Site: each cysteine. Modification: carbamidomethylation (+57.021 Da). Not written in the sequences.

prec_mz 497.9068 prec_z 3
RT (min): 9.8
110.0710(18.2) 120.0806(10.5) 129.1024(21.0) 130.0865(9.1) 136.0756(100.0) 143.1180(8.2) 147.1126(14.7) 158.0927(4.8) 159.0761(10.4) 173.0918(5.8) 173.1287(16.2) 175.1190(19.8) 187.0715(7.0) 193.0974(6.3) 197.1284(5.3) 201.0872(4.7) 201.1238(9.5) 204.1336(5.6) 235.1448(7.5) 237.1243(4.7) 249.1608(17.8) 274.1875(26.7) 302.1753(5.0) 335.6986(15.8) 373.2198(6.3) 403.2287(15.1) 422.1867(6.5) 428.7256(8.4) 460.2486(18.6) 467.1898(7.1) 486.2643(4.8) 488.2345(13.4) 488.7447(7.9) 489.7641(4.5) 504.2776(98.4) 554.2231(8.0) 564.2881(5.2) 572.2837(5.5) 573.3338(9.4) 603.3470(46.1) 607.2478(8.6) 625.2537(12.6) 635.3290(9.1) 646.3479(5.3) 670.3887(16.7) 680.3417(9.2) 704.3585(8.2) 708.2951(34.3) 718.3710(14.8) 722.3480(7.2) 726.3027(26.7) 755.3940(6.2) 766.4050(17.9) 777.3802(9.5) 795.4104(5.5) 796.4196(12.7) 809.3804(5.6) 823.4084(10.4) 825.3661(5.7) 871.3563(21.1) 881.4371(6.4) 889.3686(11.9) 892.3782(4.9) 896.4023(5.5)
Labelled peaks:
mz,ion
110.07,immonium H
136.08,immonium Y
158.09,y(1)-17
159.08,internal SA
173.09,a(2)
173.13,internal VT-28
175.12,y(1)
201.09,b(2)
201.12,internal VT
274.19,y(2)
302.18,y(5)^2+
403.23,y(3)
467.19,b(4)
486.26,y(4)-18
504.28,y(4)
554.22,b(5)
603.35,y(5)
607.25,b(6)-18
625.25,b(6)
708.30,b(7)-18
726.30,b(7)
766.41,y(6)
871.36,b(8)-18
889.37,b(8)
Likeliest peptide: AEHESATYVTEVR
Estimated confidence: 99%
Modifications: none
Elemental formula: C63H98N18O24
Calculated monoisotopic mass: 1490.7001 Da
Mass error: -1.0 ppm
Bonds covered: 10 of 12
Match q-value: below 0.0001
Order not shown by the fragments: A1-E2, H3-E4

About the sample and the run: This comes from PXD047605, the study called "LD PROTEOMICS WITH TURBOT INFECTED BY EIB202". Organism(s): Scophthalmus maximus. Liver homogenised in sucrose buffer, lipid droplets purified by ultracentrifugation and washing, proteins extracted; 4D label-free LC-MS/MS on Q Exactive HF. Sample conditions: material: liver lipid droplets; time: 48 hours post-injection; treatment: PBS injection (control). Protein digestion was performed with trypsin. Acquired on Q Exactive HF with HCD.